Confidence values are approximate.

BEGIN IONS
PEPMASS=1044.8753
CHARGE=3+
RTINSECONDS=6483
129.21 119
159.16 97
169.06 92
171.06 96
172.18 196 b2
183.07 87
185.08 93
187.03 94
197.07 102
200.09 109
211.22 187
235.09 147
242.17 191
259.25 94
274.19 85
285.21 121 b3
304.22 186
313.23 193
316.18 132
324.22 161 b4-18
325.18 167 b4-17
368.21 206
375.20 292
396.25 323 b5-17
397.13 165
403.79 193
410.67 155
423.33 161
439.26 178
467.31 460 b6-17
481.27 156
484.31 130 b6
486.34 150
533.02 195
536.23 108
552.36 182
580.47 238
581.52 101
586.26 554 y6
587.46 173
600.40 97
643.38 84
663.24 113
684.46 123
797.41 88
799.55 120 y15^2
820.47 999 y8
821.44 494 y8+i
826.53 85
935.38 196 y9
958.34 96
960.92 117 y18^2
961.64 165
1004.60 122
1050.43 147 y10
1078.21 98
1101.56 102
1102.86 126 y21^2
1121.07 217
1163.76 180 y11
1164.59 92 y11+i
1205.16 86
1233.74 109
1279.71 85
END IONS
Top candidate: GNLGAALQGFVALPLLVGYDLDDPHPEGAGR - probable
Modifications: none
Theoretical neutral mass: 3131.6040 Da
Intensity explained: 42%
Bonds covered: 11 of 30
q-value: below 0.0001
Protein: Proteasome subunit beta (prcB, A0QZ47)
Position in protein: 151-181

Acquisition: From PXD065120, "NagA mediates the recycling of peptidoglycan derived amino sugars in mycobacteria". Material from Mycolicibacterium smegmatis was analysed. Experimental condition: material: whole cells; medium: Middlebrook 7H9; time: mid-exponential phase (OD600 0.8); genotype: wild type. The digestion used trypsin. Instrument | Orbitrap Fusion. Fragments were measured at unit resolution, so match them within 0.5 m/z.